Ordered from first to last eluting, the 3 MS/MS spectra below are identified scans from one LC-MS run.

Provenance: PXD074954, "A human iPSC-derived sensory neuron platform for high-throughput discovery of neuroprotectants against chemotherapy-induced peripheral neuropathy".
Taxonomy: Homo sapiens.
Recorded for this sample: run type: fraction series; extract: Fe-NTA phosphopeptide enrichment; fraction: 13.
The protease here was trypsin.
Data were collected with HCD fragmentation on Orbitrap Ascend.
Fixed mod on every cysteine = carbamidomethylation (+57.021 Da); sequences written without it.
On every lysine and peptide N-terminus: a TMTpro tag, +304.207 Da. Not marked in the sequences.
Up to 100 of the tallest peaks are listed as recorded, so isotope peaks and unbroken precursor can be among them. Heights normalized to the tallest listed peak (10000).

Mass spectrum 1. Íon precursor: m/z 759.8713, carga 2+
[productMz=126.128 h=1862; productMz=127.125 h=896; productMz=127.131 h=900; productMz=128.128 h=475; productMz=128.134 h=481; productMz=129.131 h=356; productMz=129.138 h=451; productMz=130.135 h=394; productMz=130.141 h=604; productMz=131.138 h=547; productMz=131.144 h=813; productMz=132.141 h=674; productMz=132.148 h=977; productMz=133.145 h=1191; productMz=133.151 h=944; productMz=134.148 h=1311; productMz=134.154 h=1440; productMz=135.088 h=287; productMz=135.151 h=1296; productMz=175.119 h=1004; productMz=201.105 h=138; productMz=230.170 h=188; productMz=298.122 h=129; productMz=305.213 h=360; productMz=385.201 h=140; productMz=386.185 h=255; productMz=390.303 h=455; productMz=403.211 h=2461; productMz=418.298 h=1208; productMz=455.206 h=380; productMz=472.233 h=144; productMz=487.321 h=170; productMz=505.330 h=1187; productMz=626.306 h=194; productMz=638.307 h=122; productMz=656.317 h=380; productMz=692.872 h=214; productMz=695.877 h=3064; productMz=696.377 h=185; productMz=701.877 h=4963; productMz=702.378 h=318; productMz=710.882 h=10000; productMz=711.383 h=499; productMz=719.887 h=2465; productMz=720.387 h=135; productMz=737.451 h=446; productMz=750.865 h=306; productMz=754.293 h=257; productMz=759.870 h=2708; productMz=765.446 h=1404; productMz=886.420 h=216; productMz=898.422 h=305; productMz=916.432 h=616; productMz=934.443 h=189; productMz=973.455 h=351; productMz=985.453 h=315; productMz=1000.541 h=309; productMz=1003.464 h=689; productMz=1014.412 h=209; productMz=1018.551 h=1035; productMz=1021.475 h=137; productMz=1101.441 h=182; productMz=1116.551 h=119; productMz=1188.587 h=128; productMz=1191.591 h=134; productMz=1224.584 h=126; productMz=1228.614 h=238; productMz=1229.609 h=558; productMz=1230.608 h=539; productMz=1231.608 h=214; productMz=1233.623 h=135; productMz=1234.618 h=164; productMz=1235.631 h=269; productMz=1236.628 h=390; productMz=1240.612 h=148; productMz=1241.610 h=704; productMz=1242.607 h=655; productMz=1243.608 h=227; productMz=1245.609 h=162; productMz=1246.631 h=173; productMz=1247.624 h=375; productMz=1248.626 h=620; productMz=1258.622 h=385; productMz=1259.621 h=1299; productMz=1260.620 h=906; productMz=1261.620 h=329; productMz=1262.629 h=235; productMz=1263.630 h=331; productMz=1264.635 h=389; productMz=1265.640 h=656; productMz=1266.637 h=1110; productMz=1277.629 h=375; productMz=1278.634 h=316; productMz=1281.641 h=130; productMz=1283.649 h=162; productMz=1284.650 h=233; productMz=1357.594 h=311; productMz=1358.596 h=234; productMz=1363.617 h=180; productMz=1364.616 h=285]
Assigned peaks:
y1	175.119
y3	403.211
y6	754.293
y8	1014.412
y9	1101.441
b1	418.298
b2	505.330
b4	765.446
y3-H2O	385.201
y3-NH3	386.185
y4-H3PO4	472.233
y6-H3PO4	656.317
y8-H3PO4	916.432
y9-H3PO4	1003.464
b2-H2O	487.321
b7-H3PO4	1018.551
a1	390.303
a4	737.451
parent-H3PO4²⁺	710.882
parent-H2O²⁺	750.865
parent²⁺	759.870
cleaved tag	305.213
reporter ion	126.128
reporter ion	127.125
reporter ion	127.131
reporter ion	128.128
reporter ion	128.134
reporter ion	129.131
reporter ion	129.138
reporter ion	130.135
reporter ion	130.141
reporter ion	131.138
reporter ion	131.144
reporter ion	132.141
reporter ion	132.148
reporter ion	133.145
reporter ion	133.151
reporter ion	134.148
reporter ion	134.154
reporter ion	135.151
parent-H3PO4²⁺ isotope	711.383
Possible peptides:
- LSPYPSS(ph)PMR (high)
PTMs: phosphorylation on S7 | Elemental formula: C58[13C]7H105N14[15N]2O21PS | Mass error: +0.4 ppm | Intensity explained: 59%

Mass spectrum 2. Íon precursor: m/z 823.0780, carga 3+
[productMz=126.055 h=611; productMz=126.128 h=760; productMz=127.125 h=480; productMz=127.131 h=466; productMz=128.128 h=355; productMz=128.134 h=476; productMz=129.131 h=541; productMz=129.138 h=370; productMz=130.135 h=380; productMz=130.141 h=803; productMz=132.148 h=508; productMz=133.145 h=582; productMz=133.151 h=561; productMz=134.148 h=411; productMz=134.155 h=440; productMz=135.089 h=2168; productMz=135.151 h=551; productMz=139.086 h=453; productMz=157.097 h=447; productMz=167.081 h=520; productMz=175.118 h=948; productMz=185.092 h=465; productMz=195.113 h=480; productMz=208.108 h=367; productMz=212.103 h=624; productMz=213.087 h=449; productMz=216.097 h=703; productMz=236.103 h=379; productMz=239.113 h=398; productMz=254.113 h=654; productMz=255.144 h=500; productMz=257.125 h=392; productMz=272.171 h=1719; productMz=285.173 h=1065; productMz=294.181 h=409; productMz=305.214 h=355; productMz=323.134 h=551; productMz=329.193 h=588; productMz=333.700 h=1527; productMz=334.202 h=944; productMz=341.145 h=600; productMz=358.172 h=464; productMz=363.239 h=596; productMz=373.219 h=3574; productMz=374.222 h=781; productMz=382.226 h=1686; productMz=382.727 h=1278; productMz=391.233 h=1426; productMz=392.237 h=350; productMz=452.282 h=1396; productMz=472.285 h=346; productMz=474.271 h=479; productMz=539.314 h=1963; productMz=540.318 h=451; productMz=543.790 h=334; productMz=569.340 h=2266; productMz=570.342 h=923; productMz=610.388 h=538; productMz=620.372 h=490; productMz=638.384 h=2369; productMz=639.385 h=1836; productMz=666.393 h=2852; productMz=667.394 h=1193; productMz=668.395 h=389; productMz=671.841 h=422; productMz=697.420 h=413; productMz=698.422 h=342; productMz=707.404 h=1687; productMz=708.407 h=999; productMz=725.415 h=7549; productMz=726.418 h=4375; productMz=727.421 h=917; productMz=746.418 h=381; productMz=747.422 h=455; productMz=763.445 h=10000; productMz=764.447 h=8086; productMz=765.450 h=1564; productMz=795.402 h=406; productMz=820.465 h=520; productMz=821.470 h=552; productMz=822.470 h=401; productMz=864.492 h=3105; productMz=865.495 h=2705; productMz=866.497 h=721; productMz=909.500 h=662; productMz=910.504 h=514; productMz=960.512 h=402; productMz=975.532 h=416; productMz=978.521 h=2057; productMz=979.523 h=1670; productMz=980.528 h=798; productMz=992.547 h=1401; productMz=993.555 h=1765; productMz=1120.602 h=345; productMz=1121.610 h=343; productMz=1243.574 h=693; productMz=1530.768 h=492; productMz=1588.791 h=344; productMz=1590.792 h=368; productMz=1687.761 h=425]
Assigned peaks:
y1	175.118
y2	272.171
y3	373.219
y4	472.285
y5	569.340
y5²⁺	285.173
y6	666.393
y6²⁺	333.700
y7	763.445
y7²⁺	382.226
y8	864.492
y9	992.547
y10	1120.602
b1	452.282
b2	539.314
b3	638.384
b4	725.415
b6	909.500
y2-NH3	255.144
y7-NH3	746.418
y9-NH3	975.532
b3-H2O	620.372
b4-H2O	707.404
b7-H3PO4	978.521
b13-NH3	1687.761
a3	610.388
a4	697.420
int(SP-CO)	157.097
int(SP-H2O)	167.081
int(SP)	185.092
int(PP)	195.113
int(SQ)	216.097
int(QQ)	257.125
int(PPV)	294.181
int(QQT)	358.172
int(PPPV)	391.233
cleaved tag	305.214
reporter ion	126.128
reporter ion	127.125
reporter ion	127.131
reporter ion	128.128
reporter ion	128.134
reporter ion	129.131
reporter ion	129.138
reporter ion	130.135
reporter ion	130.141
reporter ion	132.148
reporter ion	133.145
reporter ion	133.151
reporter ion	134.148
reporter ion	134.155
reporter ion	135.151
y6²⁺ isotope	334.202
y3 isotope	374.222
y7²⁺ isotope	382.727
int(PPPV) isotope	392.237
b2 isotope	540.318
y5 isotope	570.342
b3 isotope	639.385
y6 isotope	667.394
y6 2nd isotope	668.395
a4 isotope	698.422
b4-H2O isotope	708.407
b4 isotope	726.418
b4 2nd isotope	727.421
y7 isotope	764.447
y7 2nd isotope	765.450
y8 isotope	865.495
y8 2nd isotope	866.497
b6 isotope	910.504
b7-H3PO4 isotope	979.523
b7-H3PO4 2nd isotope	980.528
y10 isotope	1121.610
Possible peptides:
- FSVSPSS(ph)PSSQQTPPPVTPR (high)
- FSVSPSSPS(ph)SQQTPPPVTPR (very low)
The doubt is over which residue is modified.
PTMs: phosphorylation on S7 | Elemental formula: C99[13C]7H169N26[15N]2O37P | Mass error: +0.2 ppm | Intensity explained: 86%

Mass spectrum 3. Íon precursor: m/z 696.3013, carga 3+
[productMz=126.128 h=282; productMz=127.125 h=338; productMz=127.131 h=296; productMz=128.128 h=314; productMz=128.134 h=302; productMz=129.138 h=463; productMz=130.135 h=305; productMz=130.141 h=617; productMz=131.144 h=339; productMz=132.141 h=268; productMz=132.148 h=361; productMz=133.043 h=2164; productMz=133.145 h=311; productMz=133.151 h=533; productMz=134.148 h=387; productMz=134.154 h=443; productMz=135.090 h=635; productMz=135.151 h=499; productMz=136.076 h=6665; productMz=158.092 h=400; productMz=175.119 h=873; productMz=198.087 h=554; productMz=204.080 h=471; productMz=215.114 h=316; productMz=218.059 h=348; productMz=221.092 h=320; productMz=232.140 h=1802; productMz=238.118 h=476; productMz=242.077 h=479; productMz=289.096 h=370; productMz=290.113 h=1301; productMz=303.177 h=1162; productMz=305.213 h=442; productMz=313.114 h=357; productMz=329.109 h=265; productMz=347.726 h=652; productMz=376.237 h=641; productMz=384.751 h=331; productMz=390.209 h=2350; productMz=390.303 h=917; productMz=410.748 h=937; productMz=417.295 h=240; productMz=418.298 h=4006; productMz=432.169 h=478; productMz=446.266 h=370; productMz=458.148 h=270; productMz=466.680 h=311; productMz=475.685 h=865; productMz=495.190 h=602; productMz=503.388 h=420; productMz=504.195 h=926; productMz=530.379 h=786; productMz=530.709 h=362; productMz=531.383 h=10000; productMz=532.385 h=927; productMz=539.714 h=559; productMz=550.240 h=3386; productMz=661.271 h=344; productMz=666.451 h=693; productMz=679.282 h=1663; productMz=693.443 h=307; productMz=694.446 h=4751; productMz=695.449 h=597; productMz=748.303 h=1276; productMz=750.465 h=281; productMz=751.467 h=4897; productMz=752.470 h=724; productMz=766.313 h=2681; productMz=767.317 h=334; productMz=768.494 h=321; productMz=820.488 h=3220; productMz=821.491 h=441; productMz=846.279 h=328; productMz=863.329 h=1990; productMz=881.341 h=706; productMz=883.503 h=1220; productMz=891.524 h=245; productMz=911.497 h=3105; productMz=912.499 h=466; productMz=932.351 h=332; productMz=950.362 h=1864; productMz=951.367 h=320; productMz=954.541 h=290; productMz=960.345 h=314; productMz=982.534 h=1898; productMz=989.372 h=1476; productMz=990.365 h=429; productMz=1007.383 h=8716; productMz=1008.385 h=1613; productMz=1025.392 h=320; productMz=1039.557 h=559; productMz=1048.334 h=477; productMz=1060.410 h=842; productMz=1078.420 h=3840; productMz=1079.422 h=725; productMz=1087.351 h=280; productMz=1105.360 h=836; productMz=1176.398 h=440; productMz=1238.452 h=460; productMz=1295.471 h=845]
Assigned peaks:
y1	175.119
y2	232.140
y3	303.177
y4	390.209
y5	550.240
y6	679.282
y7	846.279
y9	1048.334
y10	1105.360
y11	1176.398
b1	418.298
b2	531.383
b3	694.446
b4	751.467
b5	911.497
b6	982.534
b7	1039.557
y1-NH3	158.092
y2-NH3	215.114
y6-H2O	661.271
y7-H3PO4	748.303
y8-H3PO4	863.329
y8-H3PO4²⁺	432.169
y9-H3PO4	950.362
y9-H3PO4²⁺	475.685
y10-H3PO4	1007.383
y10-H2O	1087.351
y10-H3PO4²⁺	504.195
y11-H3PO4	1078.420
y11-H3PO4²⁺	539.714
y12-H3PO4	1238.452
y13-H3PO4	1295.471
a1	390.303
a2	503.388
a3	666.451
a5	883.503
a6	954.541
int(GC)	218.059
int(YG)	221.092
int(GCA)	289.096
immonium C(cam)	133.043
immonium Y	136.076
cleaved tag	305.213
reporter ion	126.128
reporter ion	127.125
reporter ion	127.131
reporter ion	128.128
reporter ion	128.134
reporter ion	129.138
reporter ion	130.135
reporter ion	130.141
reporter ion	131.144
reporter ion	132.141
reporter ion	132.148
reporter ion	133.145
reporter ion	133.151
reporter ion	134.148
reporter ion	134.154
reporter ion	135.151
b2 isotope	532.385
b3 isotope	695.449
b4 isotope	752.470
b5 isotope	912.499
y9-H3PO4 isotope	951.367
y10-H3PO4 isotope	1008.385
y11-H3PO4 isotope	1079.422
Possible peptides:
- LLYGCAGSDS(ph)ECSAGR (high)
- LLYGCAGS(ph)DSECSAGR (very low)
The doubt is over which residue is modified.
PTMs: phosphorylation on S10 | Elemental formula: C75[13C]7H133N22[15N]2O33PS2 | Mass error: -0.0 ppm | Intensity explained: 80%